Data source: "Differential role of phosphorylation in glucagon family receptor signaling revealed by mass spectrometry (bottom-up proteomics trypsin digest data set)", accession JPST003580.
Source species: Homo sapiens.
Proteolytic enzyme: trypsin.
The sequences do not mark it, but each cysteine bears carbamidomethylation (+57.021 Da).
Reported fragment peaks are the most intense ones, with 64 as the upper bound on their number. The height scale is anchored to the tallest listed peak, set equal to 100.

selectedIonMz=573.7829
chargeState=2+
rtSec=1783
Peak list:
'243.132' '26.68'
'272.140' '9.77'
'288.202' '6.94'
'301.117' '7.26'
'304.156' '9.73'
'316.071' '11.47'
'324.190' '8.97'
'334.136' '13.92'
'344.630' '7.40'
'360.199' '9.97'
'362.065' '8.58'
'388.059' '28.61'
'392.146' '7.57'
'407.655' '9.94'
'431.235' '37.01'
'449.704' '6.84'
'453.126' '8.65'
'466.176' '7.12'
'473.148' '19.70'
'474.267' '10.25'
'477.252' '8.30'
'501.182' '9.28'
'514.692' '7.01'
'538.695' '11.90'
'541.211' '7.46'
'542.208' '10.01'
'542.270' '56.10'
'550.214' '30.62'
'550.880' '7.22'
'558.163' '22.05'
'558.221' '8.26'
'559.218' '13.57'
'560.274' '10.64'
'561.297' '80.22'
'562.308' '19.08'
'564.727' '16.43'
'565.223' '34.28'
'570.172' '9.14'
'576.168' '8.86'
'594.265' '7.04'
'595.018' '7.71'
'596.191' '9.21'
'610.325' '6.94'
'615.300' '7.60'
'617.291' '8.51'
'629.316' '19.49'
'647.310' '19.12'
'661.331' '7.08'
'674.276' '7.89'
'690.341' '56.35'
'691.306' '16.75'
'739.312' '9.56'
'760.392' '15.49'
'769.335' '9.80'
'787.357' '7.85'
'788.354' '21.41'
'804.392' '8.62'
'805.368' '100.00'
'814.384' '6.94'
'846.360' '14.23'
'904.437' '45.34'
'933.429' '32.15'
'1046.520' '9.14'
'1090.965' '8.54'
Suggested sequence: ELVDESGEIR (0.99)
PTMs: none; Elemental formula: C47H79N13O20; Mass error: -4.5 ppm; Matched intensity: 31%; Source protein: Replication protein A 70 kDa DNA-binding subunit (RPA1, P27694); Residues: 225-234; Neutral mass: 1145.551 Da; Cleavage: one end was not made by the enzyme; Residues the ladder does not order: E1-L2, G7-E8, I9-R10
Interpreted peaks:
| m/z | ion |
|---|---|
| 243.132 | b2 |
| 288.202 | y2 |
| 324.190 | b3-H2O |
| 474.267 | y4 |
| 561.297 | y5 |
| 690.341 | y6 |
| 787.357 | y7-H2O |
| 805.368 | y7 |
| 904.437 | y8 |